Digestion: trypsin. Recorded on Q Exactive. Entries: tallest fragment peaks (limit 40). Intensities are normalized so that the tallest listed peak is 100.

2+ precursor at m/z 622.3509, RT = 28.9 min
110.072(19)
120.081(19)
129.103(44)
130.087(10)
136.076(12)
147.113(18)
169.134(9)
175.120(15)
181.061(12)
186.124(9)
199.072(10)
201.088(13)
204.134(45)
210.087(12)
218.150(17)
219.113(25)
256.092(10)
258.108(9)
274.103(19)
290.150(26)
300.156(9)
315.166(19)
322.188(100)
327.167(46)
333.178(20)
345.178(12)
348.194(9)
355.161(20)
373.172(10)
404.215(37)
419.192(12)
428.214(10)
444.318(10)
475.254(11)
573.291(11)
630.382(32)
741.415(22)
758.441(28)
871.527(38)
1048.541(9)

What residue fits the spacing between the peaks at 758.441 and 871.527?
Gap 113.086: leucine or isoleucine (L/I), residue mass 113.084.

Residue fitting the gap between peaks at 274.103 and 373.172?
That is a gap of 99.069, so it matches valine (V) (residue mass 99.068).

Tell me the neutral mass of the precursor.
It comes to 1242.687 Da, via (m/z − 1.00728) × 2.

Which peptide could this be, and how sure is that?
ESGVIQGELIAK
Confidence: 0.99

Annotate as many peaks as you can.
ion	m/z
y1	147.113
y2	218.150
y4	444.318
y6	630.382
y7	758.441
y8	871.527
b3	274.103
b4	373.172
y1-H2O	129.103
y1-NH3	130.087
y7-NH3	741.415
b2-H2O	199.072
b3-H2O	256.092
b4-H2O	355.161
a4	345.178
GEL internal	300.156
IQGE internal	428.214

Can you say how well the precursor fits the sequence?
Since the calculated m/z is 622.3483, the error works out to +4.2 ppm.

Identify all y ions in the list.
y1, y2, y4, y6, y7 and y8.

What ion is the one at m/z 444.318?
The identity of the m/z 444.318 peak is y4: the last 4 residues (LIAK), charge 1+.

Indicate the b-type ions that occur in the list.
b3 and b4.